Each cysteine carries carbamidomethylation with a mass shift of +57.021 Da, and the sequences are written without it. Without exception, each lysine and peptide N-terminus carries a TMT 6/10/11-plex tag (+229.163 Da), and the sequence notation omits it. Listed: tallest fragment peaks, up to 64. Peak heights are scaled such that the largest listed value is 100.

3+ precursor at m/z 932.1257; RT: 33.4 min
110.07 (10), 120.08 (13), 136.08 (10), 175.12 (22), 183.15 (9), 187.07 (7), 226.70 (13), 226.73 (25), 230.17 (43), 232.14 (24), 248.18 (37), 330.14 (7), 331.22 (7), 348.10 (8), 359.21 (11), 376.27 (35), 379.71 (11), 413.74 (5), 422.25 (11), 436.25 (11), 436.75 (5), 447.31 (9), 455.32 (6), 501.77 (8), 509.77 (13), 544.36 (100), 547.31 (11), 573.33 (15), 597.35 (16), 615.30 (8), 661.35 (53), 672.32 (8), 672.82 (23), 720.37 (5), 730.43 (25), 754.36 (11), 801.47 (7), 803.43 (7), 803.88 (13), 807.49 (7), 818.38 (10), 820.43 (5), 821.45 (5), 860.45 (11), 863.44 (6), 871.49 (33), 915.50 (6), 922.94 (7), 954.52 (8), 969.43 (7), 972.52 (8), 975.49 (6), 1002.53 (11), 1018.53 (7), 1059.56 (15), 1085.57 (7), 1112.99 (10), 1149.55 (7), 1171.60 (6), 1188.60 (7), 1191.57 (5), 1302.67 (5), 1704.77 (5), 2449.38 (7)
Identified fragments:
  230.17 tag ion
  330.14 SGNA internal
  376.27 y1
  447.31 y2
  544.36 y3
  547.31 b3
  597.35 b4-CH4SO
  661.35 b4
  730.43 y5
  801.47 y6
  807.49 b6-CH4SO
  871.49 b6
  915.50 y7
  954.52 y8-H2O
  972.52 y8
  1002.53 b7
  1059.56 y9
  1085.57 b8-CH4SO
  1149.55 b8
  1188.60 y10
Leading candidate: M(+15.99)GINPIMM(+15.99)SAGELESGNAGEPAK
Match confidence: possible, 55%
Lower-ranked matches: M(+15.99)GINPIM(+15.99)MSAGELESGNAGEPAK (possible, 45%)
The site of the modification is ambiguous.
Neutral mass: 2793.355 Da

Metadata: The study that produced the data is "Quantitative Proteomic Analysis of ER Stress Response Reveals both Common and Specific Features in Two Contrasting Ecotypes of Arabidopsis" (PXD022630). Taxon: Arabidopsis thaliana. Recorded for this sample: material: whole seedlings. Proteins were subjected to digestion with trypsin. Mass spectrometer Q Exactive, fragmentation HCD.